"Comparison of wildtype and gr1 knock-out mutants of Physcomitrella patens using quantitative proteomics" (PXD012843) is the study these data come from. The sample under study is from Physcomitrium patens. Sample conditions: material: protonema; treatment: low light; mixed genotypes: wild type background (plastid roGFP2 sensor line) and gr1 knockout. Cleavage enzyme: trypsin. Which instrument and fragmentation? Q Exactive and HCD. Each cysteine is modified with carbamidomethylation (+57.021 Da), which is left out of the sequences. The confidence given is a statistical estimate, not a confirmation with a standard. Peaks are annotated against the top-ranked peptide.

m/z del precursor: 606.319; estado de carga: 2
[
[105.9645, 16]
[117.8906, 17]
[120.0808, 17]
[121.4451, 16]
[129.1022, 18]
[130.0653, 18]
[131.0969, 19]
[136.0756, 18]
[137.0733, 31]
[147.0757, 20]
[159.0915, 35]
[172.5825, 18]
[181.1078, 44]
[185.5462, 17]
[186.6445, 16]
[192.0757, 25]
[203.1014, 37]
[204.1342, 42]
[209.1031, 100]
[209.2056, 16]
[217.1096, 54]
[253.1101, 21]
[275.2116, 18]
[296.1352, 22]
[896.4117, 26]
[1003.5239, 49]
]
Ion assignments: y1-H2O at 129.1022, a2 at 181.1078, y2 at 204.1342, b2 at 209.1031, b3 at 296.1352, y9 at 1003.5239
Possible sequences:
#1 AHSEILDLEGK	probable, 90%
Modified residues: none; Molecular formula: C52H86N14O19; Calculated mass: 1210.6194 Da; Bonds covered: 3 of 10; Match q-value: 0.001; From protein: Aminomethyltransferase (LOC112289169, A0A2K1JQF2); Location: 341-351; Species: Physcomitrium patens; Stretches of unproven order: A1-H2, E4-E9, G10-K11